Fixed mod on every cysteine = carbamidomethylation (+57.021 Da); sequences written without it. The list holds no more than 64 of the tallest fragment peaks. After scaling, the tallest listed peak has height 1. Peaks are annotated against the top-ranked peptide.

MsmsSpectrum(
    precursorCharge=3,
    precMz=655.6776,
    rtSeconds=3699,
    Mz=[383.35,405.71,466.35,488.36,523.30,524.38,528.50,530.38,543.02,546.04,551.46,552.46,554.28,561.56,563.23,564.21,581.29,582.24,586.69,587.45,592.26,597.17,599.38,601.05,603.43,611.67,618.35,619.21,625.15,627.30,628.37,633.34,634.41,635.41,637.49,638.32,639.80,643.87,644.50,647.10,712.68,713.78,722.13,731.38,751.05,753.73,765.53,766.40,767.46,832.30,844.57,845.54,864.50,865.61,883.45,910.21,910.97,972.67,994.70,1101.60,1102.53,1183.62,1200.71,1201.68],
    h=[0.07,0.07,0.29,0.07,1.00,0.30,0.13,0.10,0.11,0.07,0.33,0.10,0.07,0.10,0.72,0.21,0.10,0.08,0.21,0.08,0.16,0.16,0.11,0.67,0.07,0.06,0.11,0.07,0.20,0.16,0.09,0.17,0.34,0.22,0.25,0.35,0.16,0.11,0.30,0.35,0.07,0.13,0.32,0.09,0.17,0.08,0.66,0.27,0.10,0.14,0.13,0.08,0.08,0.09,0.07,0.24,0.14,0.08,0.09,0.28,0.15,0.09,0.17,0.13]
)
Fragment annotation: 466.35 (y3 +YKR) | 523.30 (y4 +G) | 765.53 (y6 +LE) | 383.35 (y6 2+) | 864.50 (y7 +V) | 561.56 (y9 2+ +QE) | 530.38 (b5) | 644.50 (b6 +N) | 731.38 (b7 +S) | 844.57 (b8 +L) | 972.67 (b9 +Q) | 1101.60 (b10 +E) | 551.46 (b10 2+) | 1200.71 (b11 +V) | 601.05 (b11 2+) | 722.13 (b13 2+ +LE) | 832.30 (b15 2+ +GY) | 634.41 (y5-H2O) | 488.36 (y8-H2O 2+) | 524.38 (y4 isotope) | 766.40 (y6 isotope) | 845.54 (b8 isotope) | 1102.53 (b10 isotope) | 1201.68 (b11 isotope)
Peptide: LSSELNSLQEVLEGYKR, probability 0.90
Molecular formula: C85H141N23O30
Calculated mass: 1964.0215 Da
Precursor mass error: -5.3 ppm
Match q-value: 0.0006

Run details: Sample from Canis lupus familiaris. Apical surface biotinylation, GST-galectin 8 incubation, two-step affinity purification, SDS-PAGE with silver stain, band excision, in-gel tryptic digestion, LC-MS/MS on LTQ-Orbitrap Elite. Sample conditions: treatment: GST-galectin 8 pull-down; extract: apical biotinylation and two-step affinity purification. Proteolysis was carried out with trypsin. Spectra were recorded on LTQ Orbitrap Elite using CID fragmentation. Expect fragment mass errors of up to 0.5 m/z.